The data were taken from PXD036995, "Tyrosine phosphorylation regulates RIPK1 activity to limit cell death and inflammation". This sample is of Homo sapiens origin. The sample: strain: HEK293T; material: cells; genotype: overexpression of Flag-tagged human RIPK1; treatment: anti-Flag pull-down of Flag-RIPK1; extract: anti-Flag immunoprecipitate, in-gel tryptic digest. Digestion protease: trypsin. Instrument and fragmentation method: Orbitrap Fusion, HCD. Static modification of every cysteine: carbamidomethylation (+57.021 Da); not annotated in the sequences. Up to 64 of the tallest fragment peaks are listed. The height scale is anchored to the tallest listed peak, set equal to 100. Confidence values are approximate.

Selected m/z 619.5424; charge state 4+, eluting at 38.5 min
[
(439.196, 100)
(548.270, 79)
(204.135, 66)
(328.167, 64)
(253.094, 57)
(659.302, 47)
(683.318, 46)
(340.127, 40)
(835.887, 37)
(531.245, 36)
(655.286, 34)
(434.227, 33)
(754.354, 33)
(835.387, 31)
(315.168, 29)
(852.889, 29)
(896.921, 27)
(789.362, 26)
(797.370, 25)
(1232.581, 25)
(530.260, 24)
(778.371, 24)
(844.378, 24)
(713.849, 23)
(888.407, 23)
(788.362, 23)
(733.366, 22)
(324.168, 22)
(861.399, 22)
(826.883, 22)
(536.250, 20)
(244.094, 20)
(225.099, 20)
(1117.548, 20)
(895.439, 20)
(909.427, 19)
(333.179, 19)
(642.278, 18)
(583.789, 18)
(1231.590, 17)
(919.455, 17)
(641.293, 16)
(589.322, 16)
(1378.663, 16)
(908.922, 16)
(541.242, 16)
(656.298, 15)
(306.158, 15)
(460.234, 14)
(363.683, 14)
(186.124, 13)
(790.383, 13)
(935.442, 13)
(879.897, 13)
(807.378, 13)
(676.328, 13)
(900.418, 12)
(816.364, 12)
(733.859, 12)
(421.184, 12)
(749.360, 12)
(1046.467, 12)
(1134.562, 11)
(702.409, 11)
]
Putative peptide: VSHDPFAQQRPYENFQ[-17.0265]NTEGK
Conf.: 60%
Other candidates: VSHDPFAQQRPYEN[-17.0265]FQNTEGK - 10%; VSHDPFAQQRPYENFQN[-17.0265]TEGK - 5%
These differ only in where the modification sits.
Peak identities for the first candidate:
204.135 y2
333.179 y3
434.227 y4
548.270 y5
659.302 y6
655.286 y11^2+
797.370 y13^2+
861.399 y14^2+
896.921 y15^2+
324.168 b3
439.196 b4
536.250 b5
683.318 b6
754.354 b7
583.789 b10^2+
713.849 b12^2+
778.371 b13^2+
835.387 b14^2+
908.922 b15^2+
186.124 y2-18
315.168 y3-18
530.260 y5-18
531.245 y5-17
641.293 y6-18
642.278 y6-17
788.362 y7-18
852.889 y14-17^2+
888.407 y15-17^2+
306.158 b3-18
421.184 b4-18
826.883 b14-17^2+
900.418 b15-17^2+
225.099 int SH
244.094 int EN
253.094 int HD
340.127 int SHD
835.887 b14^2+ M+1
909.427 b15^2+ M+1